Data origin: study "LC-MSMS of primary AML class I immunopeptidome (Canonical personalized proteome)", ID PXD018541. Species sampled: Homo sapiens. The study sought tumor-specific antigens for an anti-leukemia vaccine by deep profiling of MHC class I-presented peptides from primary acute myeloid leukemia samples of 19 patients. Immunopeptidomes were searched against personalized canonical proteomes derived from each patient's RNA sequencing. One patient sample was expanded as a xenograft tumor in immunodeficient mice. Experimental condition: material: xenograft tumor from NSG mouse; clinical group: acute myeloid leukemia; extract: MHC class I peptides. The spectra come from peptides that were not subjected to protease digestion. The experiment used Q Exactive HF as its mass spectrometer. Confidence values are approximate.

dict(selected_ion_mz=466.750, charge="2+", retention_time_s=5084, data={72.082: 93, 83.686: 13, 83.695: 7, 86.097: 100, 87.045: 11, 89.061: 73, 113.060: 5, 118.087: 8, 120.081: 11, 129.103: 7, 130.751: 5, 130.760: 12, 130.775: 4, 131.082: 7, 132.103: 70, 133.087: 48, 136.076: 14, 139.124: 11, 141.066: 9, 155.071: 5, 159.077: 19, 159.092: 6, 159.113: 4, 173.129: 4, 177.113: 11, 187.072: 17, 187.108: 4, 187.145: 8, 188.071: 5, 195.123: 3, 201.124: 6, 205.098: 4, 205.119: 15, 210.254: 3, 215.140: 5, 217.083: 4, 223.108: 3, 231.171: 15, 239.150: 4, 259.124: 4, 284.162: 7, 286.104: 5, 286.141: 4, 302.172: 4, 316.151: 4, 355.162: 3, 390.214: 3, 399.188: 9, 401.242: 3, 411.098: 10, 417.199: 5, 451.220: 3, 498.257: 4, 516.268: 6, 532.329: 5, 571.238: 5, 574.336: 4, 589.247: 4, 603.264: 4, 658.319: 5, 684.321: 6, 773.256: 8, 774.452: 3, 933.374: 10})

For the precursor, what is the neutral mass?
The expression (m/z − 1.00728) × 2 evaluates to 931.485 Da.

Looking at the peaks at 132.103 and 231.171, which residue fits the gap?
The difference is 99.068, which corresponds to valine (V), residue mass 99.068.

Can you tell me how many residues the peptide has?
9 residues long.

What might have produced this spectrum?
GEVDTSLVL (prob. 99%)

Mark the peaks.
mz,ion
72.082,V immonium
86.097,L/I immonium
132.103,y1
159.077,a2
173.129,int. SL-28
187.072,b2
201.124,int. SL
217.083,int. DT
231.171,y2
284.162,int. TSL-18
286.141,b3
302.172,int. TSL
316.151,int. VDT
401.242,int. TSLV
417.199,int. DTSL
571.238,b6-18
589.247,b6
684.321,b7-18

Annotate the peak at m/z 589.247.
mz=589.247; ion=b6; description=the first 6 residues (GEVDTS), charge 1+

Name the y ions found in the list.
y1 and y2.

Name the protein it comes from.
Myeloperoxidase (MPO, P05164), residues 55 to 63.

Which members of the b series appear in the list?
b2, b3 and b6.